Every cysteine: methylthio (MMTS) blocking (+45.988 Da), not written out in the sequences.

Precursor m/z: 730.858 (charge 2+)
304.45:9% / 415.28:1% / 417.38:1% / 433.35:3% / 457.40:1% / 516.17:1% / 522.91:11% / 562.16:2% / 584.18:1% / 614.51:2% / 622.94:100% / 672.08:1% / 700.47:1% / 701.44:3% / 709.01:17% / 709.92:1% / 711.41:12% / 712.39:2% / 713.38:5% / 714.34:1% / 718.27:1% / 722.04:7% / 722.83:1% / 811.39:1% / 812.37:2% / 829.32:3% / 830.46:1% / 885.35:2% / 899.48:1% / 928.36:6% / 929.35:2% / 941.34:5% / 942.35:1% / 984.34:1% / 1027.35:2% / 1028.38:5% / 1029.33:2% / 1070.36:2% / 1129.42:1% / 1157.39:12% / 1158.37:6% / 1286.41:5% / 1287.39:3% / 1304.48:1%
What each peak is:
m/z 304.45: y2
m/z 522.91: y8^2+
m/z 562.16: y4
m/z 622.94: y10^2+
m/z 718.27: y5
m/z 829.32: y6-NH3
m/z 830.46: y6-NH3 M+1
m/z 928.36: y7-NH3
m/z 929.35: y7-NH3 M+1
m/z 1027.35: y8-NH3
m/z 1028.38: b9
m/z 1029.33: b9 M+1
m/z 1157.39: b10
m/z 1158.37: b10 M+1
m/z 1286.41: b11
m/z 1287.39: b11 M+1
Call: TDAEVVQREEER
P(correct): 90%
PTMs: none; Molecular formula: C58H97N19O25; Monoisotopic mass: 1459.6903 Da; Bond coverage: 7 of 11; Source protein: Heat shock protein 83 (BEMITA_LOCUS7799, A0A7S5HG21); Order taken from the database: T1-D2, A3-E4, V5-Q7

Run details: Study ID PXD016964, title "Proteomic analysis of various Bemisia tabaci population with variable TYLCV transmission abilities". The analysed material came from Bemisia tabaci. Digestion: trypsin. Acquisition was done on LTQ Orbitrap Velos. Fragment m/z values are accurate only to about 0.5.